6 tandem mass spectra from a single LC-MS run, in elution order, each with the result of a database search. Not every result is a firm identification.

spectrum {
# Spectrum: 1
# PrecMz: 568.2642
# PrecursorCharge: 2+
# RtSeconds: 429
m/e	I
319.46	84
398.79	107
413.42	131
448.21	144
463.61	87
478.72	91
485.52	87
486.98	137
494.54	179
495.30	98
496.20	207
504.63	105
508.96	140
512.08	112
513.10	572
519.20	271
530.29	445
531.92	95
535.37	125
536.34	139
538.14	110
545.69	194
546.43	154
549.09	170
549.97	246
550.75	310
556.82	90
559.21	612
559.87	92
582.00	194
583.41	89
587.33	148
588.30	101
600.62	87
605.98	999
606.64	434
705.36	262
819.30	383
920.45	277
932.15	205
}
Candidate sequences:
- SGATNVSAEDGK 0.99
Annotation: y4 = 448.21, y5 = 519.20, y7 = 705.36, y8 = 819.30, y9 = 920.45, y10++ = 496.20, b6 = 530.29, precursor-H2O++ = 559.21

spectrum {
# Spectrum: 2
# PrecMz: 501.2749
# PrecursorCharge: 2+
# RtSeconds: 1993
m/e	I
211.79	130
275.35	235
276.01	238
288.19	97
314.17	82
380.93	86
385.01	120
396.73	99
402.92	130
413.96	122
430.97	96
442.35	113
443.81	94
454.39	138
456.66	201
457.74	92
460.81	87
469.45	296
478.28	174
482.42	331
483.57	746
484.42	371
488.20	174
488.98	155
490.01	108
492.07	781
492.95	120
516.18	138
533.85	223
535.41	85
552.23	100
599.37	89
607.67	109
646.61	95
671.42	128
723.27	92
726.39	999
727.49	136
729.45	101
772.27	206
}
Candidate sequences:
- M[Oxidation]QPLLQQK 0.98
Annotation: y4 = 516.18, y6 = 726.39, b2 = 276.01, b5 = 599.37, precursor-H2O++ = 492.07, y6 isotope = 727.49

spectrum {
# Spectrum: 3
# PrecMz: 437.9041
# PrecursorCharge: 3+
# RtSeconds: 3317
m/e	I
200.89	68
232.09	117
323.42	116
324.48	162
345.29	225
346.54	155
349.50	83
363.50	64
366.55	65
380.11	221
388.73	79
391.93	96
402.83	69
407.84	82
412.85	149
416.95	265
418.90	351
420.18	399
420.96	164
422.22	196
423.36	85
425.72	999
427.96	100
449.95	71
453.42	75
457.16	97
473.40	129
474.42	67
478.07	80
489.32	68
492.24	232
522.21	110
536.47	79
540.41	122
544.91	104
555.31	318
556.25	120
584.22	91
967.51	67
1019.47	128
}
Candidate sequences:
- GDHVLTSSGLIGR 0.90
Annotation: y2 = 232.09, b5 = 522.21, b9++ = 427.96, b10 = 967.51, y3 or y7++ = 345.29, y12+++ or b9-H2O++ = 418.90

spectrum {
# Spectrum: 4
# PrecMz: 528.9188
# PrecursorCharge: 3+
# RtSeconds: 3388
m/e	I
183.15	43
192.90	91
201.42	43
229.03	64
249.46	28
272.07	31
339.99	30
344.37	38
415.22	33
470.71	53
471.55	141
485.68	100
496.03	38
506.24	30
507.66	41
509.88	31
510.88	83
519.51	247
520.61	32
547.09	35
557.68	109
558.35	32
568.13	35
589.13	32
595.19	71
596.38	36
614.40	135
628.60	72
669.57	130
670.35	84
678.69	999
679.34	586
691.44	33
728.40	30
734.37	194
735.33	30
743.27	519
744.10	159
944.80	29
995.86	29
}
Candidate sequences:
- VEEIYEMTEADKK 0.99
Annotation: y6 = 691.44, y9++ = 557.68, y10++ = 614.40, y11++ = 678.69, y12++ = 743.27, b2 = 229.03, y12-H2O++ = 734.37

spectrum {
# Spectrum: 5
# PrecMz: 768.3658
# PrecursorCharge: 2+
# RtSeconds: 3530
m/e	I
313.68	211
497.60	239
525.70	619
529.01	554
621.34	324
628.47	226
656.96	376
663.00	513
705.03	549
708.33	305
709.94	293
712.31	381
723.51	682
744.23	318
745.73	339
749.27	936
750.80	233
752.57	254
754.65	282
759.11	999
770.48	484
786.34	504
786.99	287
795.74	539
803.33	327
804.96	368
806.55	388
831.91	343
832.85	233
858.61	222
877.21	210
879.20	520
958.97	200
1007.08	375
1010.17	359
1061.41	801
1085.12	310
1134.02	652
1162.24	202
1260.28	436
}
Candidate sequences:
- VLGMQGAC[Propionamide]ADGDSLK 0.60
Annotation: y7 = 705.03, y8 = 879.20, y10 = 1007.08, b5 = 529.01, b7 = 656.96, precursor-H2O++ = 759.11

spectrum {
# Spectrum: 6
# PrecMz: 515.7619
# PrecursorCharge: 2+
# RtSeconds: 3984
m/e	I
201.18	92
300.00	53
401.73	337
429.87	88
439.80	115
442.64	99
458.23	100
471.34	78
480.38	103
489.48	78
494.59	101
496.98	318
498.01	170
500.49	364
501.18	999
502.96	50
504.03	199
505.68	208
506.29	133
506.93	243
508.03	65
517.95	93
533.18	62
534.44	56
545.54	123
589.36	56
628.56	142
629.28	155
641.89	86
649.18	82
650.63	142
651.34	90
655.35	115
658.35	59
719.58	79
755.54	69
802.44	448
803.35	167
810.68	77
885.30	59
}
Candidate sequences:
- DLFEHIEK 0.99
Annotation: y5 = 655.35, y6 = 802.44, y6++ = 401.73, y7++ = 458.23, b6 = 755.54, a2 = 201.18, precursor-H2O++ = 506.93, y6 isotope = 803.35

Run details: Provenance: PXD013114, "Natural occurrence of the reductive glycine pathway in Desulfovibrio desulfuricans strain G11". The sample was prepared from Desulfovibrio falkowii. Tests whether Desulfovibrio desulfuricans strain G11 fixes CO2 through the reductive glycine pathway. Label-free proteomes of cells grown autotrophically (H2/CO2/sulphate) were compared with cells grown heterotrophically with added acetate (acetate/H2/CO2/sulphate), in biological replicates; only two heterotrophic runs are in this set. Sample details: strain: G11 (DSM 7057); material: cells; medium: heterotrophic (acetate/H2/CO2/sulphate); time: late exponential phase. The protein sample was treated with trypsin for digestion. Note that the data were acquired on LTQ Orbitrap with CID fragmentation. Fragment tolerance: 0.5 m/z.